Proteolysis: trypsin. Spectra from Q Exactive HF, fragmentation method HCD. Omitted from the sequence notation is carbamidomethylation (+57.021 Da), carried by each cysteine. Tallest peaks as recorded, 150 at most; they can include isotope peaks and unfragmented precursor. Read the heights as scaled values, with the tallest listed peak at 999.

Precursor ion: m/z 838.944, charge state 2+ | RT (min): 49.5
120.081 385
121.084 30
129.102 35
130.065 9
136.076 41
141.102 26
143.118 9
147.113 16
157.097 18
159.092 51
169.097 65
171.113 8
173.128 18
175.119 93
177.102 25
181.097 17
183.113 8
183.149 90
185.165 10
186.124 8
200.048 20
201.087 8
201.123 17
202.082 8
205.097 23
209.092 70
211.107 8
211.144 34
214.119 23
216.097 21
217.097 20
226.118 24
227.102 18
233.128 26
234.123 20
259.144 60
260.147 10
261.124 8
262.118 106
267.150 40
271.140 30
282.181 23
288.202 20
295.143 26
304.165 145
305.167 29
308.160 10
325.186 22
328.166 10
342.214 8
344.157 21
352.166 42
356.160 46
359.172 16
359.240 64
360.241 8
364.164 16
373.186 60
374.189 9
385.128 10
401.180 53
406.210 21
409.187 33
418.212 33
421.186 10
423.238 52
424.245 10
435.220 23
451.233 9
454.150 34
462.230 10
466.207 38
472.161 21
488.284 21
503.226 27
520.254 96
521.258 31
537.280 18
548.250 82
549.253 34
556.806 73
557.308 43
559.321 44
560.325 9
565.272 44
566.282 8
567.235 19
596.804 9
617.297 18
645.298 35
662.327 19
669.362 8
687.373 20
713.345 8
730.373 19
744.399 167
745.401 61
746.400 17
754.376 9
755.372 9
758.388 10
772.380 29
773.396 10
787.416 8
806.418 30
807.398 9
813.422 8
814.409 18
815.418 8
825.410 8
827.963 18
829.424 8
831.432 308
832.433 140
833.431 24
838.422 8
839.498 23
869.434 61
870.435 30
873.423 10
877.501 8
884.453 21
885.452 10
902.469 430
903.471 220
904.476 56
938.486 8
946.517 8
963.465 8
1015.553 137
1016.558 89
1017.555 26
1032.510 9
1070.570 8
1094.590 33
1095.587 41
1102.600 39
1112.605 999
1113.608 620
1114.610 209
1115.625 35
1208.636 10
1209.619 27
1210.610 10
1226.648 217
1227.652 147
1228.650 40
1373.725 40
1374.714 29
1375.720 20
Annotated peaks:
m/z 120.081: imm(F)
m/z 121.084: imm(F) 13C
m/z 129.102: a2+
m/z 157.097: b2+
m/z 175.119: y1+
m/z 177.102: internal GF-CO
m/z 183.149: internal PI-CO
m/z 201.087: internal AE
m/z 205.097: internal GF
m/z 211.144: internal PI
m/z 216.097: internal ASG
m/z 234.123: internal FN-CO
m/z 262.118: internal FN
m/z 267.150: internal FF-CO
m/z 282.181: internal PIA
m/z 288.202: y2+
m/z 295.143: internal FF
m/z 304.165: b3+
m/z 305.167: b3+ 13C
m/z 325.186: internal NPI
m/z 342.214: y3-NH3+
m/z 344.157: internal ASGQ
m/z 352.166: internal GFF
m/z 359.172: internal FNP
m/z 359.240: y3+
m/z 360.241: y3+ 13C
m/z 409.187: internal FFN
m/z 423.238: a4+
m/z 424.245: a4+ 13C
m/z 451.233: b4+
m/z 466.207: internal GFFN
m/z 488.284: y4+
m/z 537.280: a5+
m/z 548.250: b5-NH3+
m/z 549.253: b5-NH3+ 13C
m/z 556.806: y11++
m/z 557.308: y11++ 13C
m/z 559.321: y5+
m/z 560.325: y5+ 13C
m/z 565.272: b5+
m/z 645.298: b6-NH3+
m/z 662.327: b6+
m/z 669.362: y6-H2O+
m/z 687.373: y6+
m/z 744.399: y7+
m/z 745.401: y7+ 13C
m/z 746.400: y7+ 13C2
m/z 758.388: b7-NH3+
m/z 813.422: y8-H2O+
m/z 814.409: y8-NH3+
m/z 815.418: y8-NH3+ 13C
m/z 829.424: b8-NH3+
m/z 831.432: y8+
m/z 832.433: y8+ 13C
m/z 833.431: y8+ 13C2
m/z 884.453: y9-H2O+
m/z 885.452: y9-H2O+ 13C
m/z 902.469: y9+
m/z 903.471: y9+ 13C
m/z 904.476: y9+ 13C2
m/z 1015.553: y10+
m/z 1016.558: y10+ 13C
m/z 1017.555: y10+ 13C2
m/z 1094.590: y11-H2O+
m/z 1095.587: y11-NH3+
m/z 1112.605: y11+
m/z 1113.608: y11+ 13C
m/z 1114.610: y11+ 13C2
m/z 1208.636: y12-H2O+
m/z 1209.619: y12-NH3+
m/z 1226.648: y12+
m/z 1227.652: y12+ 13C
m/z 1228.650: y12+ 13C2
m/z 1373.725: y13+
Leading candidate: VGFFNPIASGQAEALR
Confidence: 99%
Elemental formula: C76H117N21O22; Calculated monoisotopic mass: 1675.8682 Da; Backbone bonds with an ion: 14 of 15